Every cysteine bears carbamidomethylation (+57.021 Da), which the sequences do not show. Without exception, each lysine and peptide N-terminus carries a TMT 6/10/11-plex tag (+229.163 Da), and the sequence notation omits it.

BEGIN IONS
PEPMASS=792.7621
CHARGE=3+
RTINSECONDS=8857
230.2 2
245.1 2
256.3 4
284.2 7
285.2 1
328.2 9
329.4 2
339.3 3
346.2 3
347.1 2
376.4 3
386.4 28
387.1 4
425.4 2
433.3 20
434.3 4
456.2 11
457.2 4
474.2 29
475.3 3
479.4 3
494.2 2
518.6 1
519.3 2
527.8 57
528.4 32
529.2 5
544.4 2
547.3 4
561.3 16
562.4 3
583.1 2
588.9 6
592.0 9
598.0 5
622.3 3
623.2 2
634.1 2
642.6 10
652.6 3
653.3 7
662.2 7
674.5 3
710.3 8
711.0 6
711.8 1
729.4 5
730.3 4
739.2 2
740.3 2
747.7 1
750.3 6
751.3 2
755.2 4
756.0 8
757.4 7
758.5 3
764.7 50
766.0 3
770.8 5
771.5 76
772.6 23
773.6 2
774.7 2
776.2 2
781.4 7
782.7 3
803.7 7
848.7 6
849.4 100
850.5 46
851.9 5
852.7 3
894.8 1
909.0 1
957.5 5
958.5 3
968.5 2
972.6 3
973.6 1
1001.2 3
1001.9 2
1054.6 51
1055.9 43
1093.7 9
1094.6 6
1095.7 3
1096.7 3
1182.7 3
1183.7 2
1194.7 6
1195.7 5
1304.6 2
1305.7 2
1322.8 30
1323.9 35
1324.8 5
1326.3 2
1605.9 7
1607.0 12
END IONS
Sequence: EDEFVPFTQPWPLQGK (confidence 0.99)
Mods: only the fixed ones | Monoisotopic mass: 2375.2567 Da | Precursor mass error: +3.3 ppm | Backbone bonds with an ion: 12 of 15 | From protein: Dynein heavy chain 17 (PAPYR_7802, A0ABQ8UEL3) | Position in protein: 1853-1868 | Organism: Paratrimastix pyriformis | Precursor neutral mass: 2375.264 Da | Residues the ladder does not order: E1-D2, E3-F4, P6-F7
Fragment annotation: 376.4 is y1, 386.4 is y5++, 433.3 is y2, 434.3 is y2 isotope, 456.2 is b2-H2O, 457.2 is b2-H2O isotope, 474.2 is b2, 475.3 is b2 isotope, 479.4 is y6++, 527.8 is y7++, 544.4 is y3-NH3, 561.3 is y3, 562.4 is y3 isotope, 588.9 is b8-H2O++, 592.0 is y8++, 642.6 is y9++, 674.5 is y4, 750.3 is b4, 751.3 is b4 isotope, 764.7 is y11++, 771.5 is y5, 772.6 is y5 isotope, 849.4 is b5, 850.5 is b5 isotope, 957.5 is y6, 958.5 is y6 isotope, 972.6 is b14++, 1054.6 is y7, 1093.7 is b7, 1094.6 is b7 isotope, 1182.7 is y8, 1183.7 is y8 isotope, 1194.7 is b8, 1195.7 is b8 isotope, 1304.6 is b9-H2O, 1305.7 is b9-H2O isotope, 1322.8 is b9, 1605.9 is b11

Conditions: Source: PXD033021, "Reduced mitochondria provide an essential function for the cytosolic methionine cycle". In terms of species, the sample is from Paratrimastix pyriformis. Experimental condition: material: cells; tmt channels: differential centrifugation subcellular fractions (LOPIT). Cleavage enzyme: trypsin. The mass spectrometer used was Orbitrap Fusion, with CID as the fragmentation method. Fragments were measured at unit resolution, so match them within 0.5 m/z.